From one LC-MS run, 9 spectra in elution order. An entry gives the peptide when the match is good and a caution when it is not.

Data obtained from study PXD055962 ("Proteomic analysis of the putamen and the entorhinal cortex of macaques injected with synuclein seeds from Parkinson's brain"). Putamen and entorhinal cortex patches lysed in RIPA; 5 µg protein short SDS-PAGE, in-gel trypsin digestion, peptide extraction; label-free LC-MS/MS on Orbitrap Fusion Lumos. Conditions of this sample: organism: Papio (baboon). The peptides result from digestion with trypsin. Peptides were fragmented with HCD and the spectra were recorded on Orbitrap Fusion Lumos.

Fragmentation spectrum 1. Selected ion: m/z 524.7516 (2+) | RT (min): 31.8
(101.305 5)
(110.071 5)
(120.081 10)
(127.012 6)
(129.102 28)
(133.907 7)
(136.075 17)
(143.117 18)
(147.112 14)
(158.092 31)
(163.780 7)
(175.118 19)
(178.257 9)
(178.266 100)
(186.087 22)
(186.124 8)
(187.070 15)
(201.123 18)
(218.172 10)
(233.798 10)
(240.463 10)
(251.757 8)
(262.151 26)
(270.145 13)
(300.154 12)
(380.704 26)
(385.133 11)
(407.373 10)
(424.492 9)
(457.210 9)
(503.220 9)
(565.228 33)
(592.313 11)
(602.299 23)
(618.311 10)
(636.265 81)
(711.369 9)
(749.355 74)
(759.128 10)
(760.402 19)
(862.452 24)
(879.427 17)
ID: EGILADC[Propionamide]EK
Match confidence: 70%
Not ruled out: something unlisted [30%]
Annotated peaks: 147.112: y1, 565.228: y4, 636.265: y5, 749.355: y6, 187.070: b2, 300.154: b3, 129.102: y1-18

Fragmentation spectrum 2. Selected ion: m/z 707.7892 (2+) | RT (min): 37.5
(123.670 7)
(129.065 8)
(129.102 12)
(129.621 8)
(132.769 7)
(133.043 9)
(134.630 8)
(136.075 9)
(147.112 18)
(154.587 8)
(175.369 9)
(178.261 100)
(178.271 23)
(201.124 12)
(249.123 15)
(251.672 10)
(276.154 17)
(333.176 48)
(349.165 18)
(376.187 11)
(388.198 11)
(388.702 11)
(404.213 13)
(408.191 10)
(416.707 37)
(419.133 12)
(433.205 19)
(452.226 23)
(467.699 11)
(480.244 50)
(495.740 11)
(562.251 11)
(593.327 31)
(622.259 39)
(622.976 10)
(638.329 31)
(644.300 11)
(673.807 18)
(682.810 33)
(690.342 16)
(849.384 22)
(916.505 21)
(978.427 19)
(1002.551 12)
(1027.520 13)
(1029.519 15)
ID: EFC[Carbamidomethyl]ENLSADC[Propionamide]R
Match confidence: 40%
Not ruled out: something unlisted [60%]
Annotated peaks: 349.165: y2, 622.259: y5, 849.384: y7, 978.427: y8, 419.133: b3-18, 249.123: a2, 133.043: C(cam) immonium

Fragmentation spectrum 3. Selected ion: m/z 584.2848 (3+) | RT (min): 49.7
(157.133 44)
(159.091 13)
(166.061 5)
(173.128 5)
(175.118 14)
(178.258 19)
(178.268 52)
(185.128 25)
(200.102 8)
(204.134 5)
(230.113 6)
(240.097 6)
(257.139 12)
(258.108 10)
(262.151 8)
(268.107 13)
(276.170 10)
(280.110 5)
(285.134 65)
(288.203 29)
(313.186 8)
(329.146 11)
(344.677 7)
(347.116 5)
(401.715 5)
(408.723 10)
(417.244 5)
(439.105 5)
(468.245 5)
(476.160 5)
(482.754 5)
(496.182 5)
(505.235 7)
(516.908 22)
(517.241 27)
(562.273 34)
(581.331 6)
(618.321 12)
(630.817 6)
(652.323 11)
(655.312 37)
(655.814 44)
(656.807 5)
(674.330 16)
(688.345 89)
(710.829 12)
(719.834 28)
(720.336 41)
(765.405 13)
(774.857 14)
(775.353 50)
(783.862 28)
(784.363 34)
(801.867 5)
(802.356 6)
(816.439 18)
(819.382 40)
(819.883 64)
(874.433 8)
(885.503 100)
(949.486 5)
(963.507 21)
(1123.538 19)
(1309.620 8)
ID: LAQEWC[Carbamidomethyl]FKPC[Propionamide]EIR
Match confidence: 75%
Not ruled out: something unlisted [25%]
Annotated peaks: 175.118: y1, 288.203: y2, 417.244: y3, 688.345: y5, 344.677: y5(2+), 816.439: y6, 408.723: y6(2+), 963.507: y7, 1123.538: y8, 562.273: y8(2+), 1309.620: y9, 655.312: y9(2+), 719.834: y10(2+), 783.862: y11(2+), 819.382: y12(2+), 185.128: b2, 313.186: b3, 710.829: y10-18(2+), 774.857: y11-18(2+), 775.353: y11-17(2+), 157.133: a2, 200.102: internal AQ, 230.113: internal QE-28, 240.097: internal QE-18, 258.108: internal QE, 276.170: internal FK, 329.146: internal AQE, 347.116: internal WC[Carbamidomethyl], 476.160: internal EWC[Carbamidomethyl], 159.091: W immonium, 655.814: y9(2+) isotope, 720.336: y10(2+) isotope, 784.363: y11(2+) isotope, 819.883: y12(2+) isotope

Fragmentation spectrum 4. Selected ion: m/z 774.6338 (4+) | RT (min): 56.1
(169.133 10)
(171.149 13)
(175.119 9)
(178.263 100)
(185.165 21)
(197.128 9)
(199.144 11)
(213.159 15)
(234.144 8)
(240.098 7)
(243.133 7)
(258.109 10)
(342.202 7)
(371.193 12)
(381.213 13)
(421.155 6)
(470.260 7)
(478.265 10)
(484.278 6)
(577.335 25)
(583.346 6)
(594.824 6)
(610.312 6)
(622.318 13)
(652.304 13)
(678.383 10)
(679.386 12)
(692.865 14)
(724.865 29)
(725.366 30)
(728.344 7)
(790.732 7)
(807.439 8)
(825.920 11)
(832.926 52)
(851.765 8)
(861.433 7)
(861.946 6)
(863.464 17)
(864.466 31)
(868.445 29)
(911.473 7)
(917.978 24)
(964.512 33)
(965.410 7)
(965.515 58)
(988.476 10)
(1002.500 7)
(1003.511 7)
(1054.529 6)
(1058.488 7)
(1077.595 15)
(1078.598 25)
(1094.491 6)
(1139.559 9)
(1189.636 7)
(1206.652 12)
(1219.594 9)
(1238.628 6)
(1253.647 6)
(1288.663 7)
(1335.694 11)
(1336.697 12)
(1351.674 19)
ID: VVETDPSPYC[Carbamidomethyl]IVAPDTVIHC[Propionamide]EGEPIKR
Match confidence: 35%
Not ruled out: something unlisted [65%]
Annotated peaks: 175.119: y1, 1002.500: y8, 1139.559: y9, 832.926: y14(2+), 868.445: y15(2+), 917.978: y16(2+), 1054.529: y18(2+), 199.144: b2, 728.344: b7, 965.515: y17-18(2+), 1219.594: y21-17(2+), 171.149: a2, 421.155: internal PYC[Carbamidomethyl], 1003.511: y8 isotope

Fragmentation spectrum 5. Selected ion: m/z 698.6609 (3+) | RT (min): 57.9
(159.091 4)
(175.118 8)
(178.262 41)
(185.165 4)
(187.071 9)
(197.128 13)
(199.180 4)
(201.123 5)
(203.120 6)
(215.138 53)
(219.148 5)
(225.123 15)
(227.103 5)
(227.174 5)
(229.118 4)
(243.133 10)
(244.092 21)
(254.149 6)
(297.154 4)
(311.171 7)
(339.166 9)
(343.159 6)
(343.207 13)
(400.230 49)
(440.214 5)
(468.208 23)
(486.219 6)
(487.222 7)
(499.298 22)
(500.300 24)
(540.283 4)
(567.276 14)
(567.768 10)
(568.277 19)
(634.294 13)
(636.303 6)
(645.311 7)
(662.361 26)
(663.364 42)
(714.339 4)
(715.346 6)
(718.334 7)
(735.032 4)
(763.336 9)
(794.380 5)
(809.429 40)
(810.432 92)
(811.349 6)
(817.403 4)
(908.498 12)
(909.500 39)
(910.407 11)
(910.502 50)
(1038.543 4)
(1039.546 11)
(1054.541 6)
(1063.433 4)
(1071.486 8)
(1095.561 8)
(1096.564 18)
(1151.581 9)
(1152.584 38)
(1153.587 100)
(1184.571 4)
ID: SHNLNVEYNIFEGVE[Methyl]C[Carbamidomethyl]R
Match confidence: 35%
Not ruled out: something unlisted [65%]
Annotated peaks: 175.118: y1, 634.294: y5, 763.336: y6, 910.407: y7, 794.380: b7, 1071.486: b9, 1184.571: b10

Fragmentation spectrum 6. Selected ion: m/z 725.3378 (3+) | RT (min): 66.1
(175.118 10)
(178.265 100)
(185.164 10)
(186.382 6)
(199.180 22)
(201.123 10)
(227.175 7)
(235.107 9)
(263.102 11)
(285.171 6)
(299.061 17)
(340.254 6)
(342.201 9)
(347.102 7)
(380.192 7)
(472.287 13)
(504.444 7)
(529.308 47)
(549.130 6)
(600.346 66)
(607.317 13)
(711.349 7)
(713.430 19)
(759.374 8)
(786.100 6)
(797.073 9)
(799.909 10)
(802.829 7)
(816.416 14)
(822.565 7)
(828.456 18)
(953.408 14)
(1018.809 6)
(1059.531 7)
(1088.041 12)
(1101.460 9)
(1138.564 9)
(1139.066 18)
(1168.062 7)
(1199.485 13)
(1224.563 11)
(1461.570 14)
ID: no peptide assigned

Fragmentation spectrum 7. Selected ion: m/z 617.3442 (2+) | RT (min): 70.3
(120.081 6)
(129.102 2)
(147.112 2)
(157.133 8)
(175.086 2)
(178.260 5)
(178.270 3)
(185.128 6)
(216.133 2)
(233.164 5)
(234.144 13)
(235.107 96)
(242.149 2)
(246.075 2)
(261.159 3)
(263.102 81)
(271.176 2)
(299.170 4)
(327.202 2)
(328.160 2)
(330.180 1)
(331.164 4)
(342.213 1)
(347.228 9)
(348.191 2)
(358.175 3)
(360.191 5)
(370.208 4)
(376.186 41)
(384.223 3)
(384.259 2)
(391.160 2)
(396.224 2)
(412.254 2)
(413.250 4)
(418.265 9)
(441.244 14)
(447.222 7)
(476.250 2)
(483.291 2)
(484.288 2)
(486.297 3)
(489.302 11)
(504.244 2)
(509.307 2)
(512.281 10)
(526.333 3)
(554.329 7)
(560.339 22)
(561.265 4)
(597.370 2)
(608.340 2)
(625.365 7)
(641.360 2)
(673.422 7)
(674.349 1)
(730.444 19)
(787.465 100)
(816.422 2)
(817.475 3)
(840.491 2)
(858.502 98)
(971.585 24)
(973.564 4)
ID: no peptide assigned

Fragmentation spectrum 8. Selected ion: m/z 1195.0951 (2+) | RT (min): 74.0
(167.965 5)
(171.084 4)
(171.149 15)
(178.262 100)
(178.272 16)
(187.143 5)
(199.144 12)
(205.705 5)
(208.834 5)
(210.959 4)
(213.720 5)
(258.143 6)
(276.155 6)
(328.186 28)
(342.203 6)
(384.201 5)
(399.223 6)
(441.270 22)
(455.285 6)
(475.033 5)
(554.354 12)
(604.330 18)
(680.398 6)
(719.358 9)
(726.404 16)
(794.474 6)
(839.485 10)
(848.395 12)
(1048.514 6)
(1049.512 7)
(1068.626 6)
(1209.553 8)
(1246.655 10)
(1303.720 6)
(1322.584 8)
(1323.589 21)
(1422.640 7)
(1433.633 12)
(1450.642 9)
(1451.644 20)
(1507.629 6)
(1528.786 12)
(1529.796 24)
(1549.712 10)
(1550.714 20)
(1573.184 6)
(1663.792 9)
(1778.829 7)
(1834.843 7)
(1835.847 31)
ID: VVELLGDIVQN[Deamidated]C[Carbamidomethyl]SLEDSQIEK
Match confidence: 40%
Not ruled out: VVELLGDIVQ[Deamidated]NC[Carbamidomethyl]SLEDSQIEK [35%]; VVELLGDIVQNC[Carbamidomethyl]SLEDSQIEK isolated at M+1 [10%]; something unlisted [15%]
Source protein: Cytochrome b-c1 complex subunit 1, mitochondrial (UQCRC1, A0A2I3NGA8); Position in protein: 143-163
Annotated peaks, assuming the first: 276.155: y2, 604.330: y5, 719.358: y6, 848.395: y7, 1048.514: y9, 1323.589: y11, 1451.644: y12, 1550.714: y13, 1663.792: y14, 1778.829: y15, 1835.847: y16, 199.144: b2, 328.186: b3, 441.270: b4, 554.354: b5, 726.404: b7, 839.485: b8, 258.143: y2-18, 1433.633: y12-18, 171.149: a2, 342.203: internal VEL, 399.223: internal LLGD, 455.285: internal VELL, 1049.512: y9 isotope

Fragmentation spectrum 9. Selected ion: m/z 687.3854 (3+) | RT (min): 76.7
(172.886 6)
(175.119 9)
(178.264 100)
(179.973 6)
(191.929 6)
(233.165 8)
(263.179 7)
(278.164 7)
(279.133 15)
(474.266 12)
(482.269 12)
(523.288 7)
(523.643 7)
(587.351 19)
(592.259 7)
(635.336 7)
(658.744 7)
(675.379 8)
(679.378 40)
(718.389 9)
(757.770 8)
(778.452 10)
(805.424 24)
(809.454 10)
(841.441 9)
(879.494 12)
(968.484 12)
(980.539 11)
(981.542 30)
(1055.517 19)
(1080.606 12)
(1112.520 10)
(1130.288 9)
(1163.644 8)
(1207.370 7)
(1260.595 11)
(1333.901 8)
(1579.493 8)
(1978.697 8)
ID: K[Methyl]GFSYLVTAVTTVGVAYAAK
Match confidence: 35%
Not ruled out: something unlisted [65%]
Annotated peaks: 523.288: y5, 679.378: y7, 778.452: y8, 879.494: y9, 980.539: y10, 809.454: b7, 981.542: b9, 1080.606: b10, 482.269: b9-18(2+), 1163.644: b11-18